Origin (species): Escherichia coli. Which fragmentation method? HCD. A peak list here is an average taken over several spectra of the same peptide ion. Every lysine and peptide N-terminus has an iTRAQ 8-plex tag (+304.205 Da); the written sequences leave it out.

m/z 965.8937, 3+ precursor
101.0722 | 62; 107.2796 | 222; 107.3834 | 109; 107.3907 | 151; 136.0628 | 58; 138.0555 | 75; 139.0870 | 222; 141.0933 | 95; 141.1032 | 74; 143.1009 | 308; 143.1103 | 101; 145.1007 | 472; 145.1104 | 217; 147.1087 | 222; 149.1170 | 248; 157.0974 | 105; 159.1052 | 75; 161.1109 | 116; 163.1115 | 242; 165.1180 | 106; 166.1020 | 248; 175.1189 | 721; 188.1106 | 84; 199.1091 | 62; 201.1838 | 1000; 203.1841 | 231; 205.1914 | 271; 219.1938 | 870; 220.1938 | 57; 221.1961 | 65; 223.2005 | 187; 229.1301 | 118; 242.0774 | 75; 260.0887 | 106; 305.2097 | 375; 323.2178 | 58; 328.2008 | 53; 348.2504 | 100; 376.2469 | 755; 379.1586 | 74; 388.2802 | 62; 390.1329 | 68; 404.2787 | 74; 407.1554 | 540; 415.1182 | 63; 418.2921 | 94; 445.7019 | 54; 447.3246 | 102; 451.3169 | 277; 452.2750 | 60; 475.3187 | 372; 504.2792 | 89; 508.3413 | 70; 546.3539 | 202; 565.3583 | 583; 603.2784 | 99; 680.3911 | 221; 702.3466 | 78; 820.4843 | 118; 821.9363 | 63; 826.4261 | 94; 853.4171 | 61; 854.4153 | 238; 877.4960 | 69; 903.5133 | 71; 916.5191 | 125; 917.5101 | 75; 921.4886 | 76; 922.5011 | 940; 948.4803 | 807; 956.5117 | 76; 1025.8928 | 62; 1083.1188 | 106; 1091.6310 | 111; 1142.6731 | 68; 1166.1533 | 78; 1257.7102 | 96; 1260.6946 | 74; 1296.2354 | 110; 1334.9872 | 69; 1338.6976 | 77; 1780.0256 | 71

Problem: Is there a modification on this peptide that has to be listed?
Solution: Modifications to report: none.

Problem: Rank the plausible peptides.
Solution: AVAGQANLLDKDGQIIDGGK
Assignment confidence: 99%

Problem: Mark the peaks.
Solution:
451.3169: y1
508.3413: y2
565.3583: y3
680.3911: y4
1091.6310: y8
877.4960: y11^2+
1083.1188: y15^2+
1260.6946: y19^2+
376.2469: b1
475.3187: b2
546.3539: b3
916.5191: b7
1142.6731: b9
1257.7102: b10
1166.1533: b17^2+
348.2504: a1
447.3246: a2
101.0722: Q immonium
305.2097: whole tag
917.5101: b7 13C